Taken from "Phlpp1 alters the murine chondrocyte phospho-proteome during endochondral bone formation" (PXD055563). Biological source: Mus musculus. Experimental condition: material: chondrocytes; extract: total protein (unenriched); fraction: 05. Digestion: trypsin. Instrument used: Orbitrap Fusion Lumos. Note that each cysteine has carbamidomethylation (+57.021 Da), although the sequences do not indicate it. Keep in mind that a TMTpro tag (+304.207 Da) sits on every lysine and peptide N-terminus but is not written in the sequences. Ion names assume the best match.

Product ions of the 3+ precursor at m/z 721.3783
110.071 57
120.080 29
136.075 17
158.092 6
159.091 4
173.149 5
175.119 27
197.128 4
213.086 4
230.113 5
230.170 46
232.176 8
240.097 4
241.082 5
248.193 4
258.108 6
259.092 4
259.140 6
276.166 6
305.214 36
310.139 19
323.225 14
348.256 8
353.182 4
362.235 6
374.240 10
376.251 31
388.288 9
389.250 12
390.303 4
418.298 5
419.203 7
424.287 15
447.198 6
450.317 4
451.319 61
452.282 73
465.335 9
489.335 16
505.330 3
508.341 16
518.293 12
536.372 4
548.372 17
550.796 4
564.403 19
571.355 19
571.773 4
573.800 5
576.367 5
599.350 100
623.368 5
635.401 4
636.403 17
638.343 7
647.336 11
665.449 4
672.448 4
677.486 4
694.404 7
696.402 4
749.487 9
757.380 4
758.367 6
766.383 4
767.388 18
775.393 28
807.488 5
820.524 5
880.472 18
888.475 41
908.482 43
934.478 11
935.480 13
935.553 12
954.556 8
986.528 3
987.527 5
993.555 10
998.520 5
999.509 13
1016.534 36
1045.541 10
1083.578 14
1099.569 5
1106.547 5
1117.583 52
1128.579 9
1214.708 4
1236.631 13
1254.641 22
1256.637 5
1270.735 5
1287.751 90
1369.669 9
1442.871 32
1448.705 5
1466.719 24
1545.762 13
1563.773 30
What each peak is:
m/z 110.071: imm H
m/z 120.080: imm F
m/z 158.092: y(1)-NH3
m/z 175.119: y(1)
m/z 213.086: internal PD
m/z 230.113: internal TQ
m/z 240.097: internal QE-H2O
m/z 241.082: internal EE-H2O
m/z 258.108: internal QE
m/z 259.092: internal EE
m/z 259.140: y(2)-NH3
m/z 276.166: y(2)
m/z 305.214: tag ion
m/z 310.139: internal PPD
m/z 389.250: y(3)
m/z 424.287: a(1)
m/z 447.198: internal PPDH
m/z 452.282: b(1)
m/z 518.293: y(4)
m/z 571.355: a(2)
m/z 573.800: b(7)^2
m/z 599.350: b(2)
m/z 647.336: y(5)
m/z 696.402: b(3)
m/z 757.380: y(6)-H2O
m/z 758.367: y(6)-NH3
m/z 775.393: y(6)
m/z 888.475: y(7)
m/z 908.482: b(5)
m/z 998.520: y(8)-H2O
m/z 999.509: y(8)-NH3
m/z 1016.534: y(8)
m/z 1045.541: b(6)
m/z 1099.569: y(9)-H2O
m/z 1117.583: y(9)
m/z 1128.579: b(7)-H2O
m/z 1236.631: y(10)-H2O
m/z 1254.641: y(10)
m/z 1256.637: b(8)-H2O
m/z 1369.669: y(11)
m/z 1448.705: y(12)-H2O
m/z 1466.719: y(12)
m/z 1545.762: y(13)-H2O
m/z 1563.773: y(13)
Proposed peptides: {"FFPPDHTQLQEELTR": "99%"}
PTMs: only the fixed ones
Error: +0.1 ppm
From protein: FERM, ARHGEF and pleckstrin domain-containing protein 1 (Farp1, F8VPU2)
Position in protein: 119-133
Probably co-isolated: AIFLADGK [z=2] - y(1) 451.319, b(2) 489.335, y(2) 508.341, y(3) 623.368, b(3) 636.403, y(4) 694.404, b(4) 749.487, y(5) 807.488, b(5) 820.524, b(6) 935.553, y(6) 954.556